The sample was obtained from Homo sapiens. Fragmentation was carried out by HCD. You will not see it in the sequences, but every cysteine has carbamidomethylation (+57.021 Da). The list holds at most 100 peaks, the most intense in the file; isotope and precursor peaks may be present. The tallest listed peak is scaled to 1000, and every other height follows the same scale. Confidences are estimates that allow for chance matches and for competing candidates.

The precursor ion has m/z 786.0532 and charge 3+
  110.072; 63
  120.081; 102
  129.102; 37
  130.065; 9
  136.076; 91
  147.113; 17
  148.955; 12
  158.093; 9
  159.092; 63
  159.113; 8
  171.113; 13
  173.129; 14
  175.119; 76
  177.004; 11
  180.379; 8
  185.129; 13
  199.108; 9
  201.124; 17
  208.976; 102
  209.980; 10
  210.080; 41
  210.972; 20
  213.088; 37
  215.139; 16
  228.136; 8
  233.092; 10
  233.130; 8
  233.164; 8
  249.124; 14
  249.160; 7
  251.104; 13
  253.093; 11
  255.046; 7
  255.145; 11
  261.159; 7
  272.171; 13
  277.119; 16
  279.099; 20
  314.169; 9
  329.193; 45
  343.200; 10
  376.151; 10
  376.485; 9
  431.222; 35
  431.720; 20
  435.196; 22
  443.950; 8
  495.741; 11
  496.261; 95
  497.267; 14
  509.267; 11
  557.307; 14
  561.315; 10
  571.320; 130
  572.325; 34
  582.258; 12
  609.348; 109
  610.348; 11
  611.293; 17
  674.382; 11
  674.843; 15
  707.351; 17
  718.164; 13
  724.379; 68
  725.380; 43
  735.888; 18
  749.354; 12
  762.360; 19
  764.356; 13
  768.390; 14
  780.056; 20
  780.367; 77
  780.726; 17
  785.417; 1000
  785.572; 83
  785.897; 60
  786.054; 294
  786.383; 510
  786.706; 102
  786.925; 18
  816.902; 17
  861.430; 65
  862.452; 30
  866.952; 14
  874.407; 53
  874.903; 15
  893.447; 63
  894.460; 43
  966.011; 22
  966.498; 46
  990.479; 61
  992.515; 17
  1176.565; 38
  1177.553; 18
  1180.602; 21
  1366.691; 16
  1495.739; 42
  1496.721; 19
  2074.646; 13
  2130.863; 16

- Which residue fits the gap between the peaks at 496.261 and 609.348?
  The two peaks differ by 113.087; this matches leucine or isoleucine (L/I), residue mass 113.084.

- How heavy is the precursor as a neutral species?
  2355.138 Da [(m/z − 1.00728) × 3].

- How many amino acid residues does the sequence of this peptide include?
  The peptide has 19 residues.

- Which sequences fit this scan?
  RYDFPTLVSTWEHDLPSHR (almost certain, 99%)

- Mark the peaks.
  y1 +R 175.119; y4 +PSH 496.261; y5 +L 609.348; y6 +D 724.379; y7 +H 861.430; y7(2+) 431.222; y8 +E 990.479; y8(2+) 495.741; y9 +W 1176.565; b3 +RYD 435.196; b4 +F 582.258; b6 +PT 780.367; b7 +L 893.447; b8 +V 992.515; b10 +ST 1180.602; b11 +W 1366.691; b12 +E 1495.739; b13(2+) +H 816.902; b14(2+) +D 874.407; y1-NH3 158.093; y6-NH3 707.351; b6-H2O 762.360; b11-H2O(2+) 674.843; p-H2O(3+) 780.056; p(3+) 786.054; internal PT-CO 171.113; internal PT 199.108; internal TL 215.139; internal YD-CO 251.104; internal HD 253.093; internal YD 279.099; H immonium 110.072; F immonium 120.081; Y immonium 136.076; W immonium 159.092; y7(2+) M+1 431.720; y4 M+1 497.267; y5 M+1 610.348; y6 M+1 725.380; p(3+) M+1 786.383; b14(2+) M+1 874.903

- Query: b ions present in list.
  b3, b4, b6, b7, b8, b10, b11, b12, b13 and b14.

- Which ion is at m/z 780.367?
  m/z 780.367, ion b6, the first 6 residues (RYDFPT), charge 1+.